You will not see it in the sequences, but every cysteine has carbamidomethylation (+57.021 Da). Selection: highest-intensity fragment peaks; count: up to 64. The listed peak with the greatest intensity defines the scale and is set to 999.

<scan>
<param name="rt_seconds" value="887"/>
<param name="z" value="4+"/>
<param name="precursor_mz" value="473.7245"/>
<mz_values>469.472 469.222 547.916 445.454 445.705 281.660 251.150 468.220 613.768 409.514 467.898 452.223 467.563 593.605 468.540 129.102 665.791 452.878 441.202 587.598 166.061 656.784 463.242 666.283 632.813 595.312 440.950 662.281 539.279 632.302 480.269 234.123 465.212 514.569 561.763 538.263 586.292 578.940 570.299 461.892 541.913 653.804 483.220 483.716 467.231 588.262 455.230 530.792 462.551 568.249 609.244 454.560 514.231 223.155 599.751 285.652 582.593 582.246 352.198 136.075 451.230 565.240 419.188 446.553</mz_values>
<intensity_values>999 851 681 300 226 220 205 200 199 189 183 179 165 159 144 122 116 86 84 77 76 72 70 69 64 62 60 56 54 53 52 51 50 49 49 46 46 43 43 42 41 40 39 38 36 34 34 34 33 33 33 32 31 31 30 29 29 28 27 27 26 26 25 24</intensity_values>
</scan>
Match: IHTGEKPYECDVCRK (secure)
PTMs: only the fixed ones; Calculated monoisotopic mass: 1890.8717 Da; Bonds covered: 10 of 14; Measured neutral mass: 1890.869 Da
Identified fragments:
129.102: y1-H2O
136.075: imm(Y)
223.155: a2
251.150: b2
281.660: y4++
352.198: b3
409.514: y9+++
419.188: y6++
445.454: y14++++
445.705: y14++++ 13C
455.230: b8-NH3++
463.242: y3
469.222: p-H2O++++
469.472: p-NH3++++
514.231: y12+++
514.569: y12+++ 13C
538.263: b5
547.916: y13+++
565.240: y8++
582.593: b14+++
593.605: y14+++
613.768: y9++
656.784: b11-H2O++
665.791: b11++

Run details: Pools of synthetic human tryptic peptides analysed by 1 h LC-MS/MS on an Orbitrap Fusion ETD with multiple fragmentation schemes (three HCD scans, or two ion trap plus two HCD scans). Sample details: run type: standard. Note that fragmentation was by HCD. Origin: chemical peptide synthesis.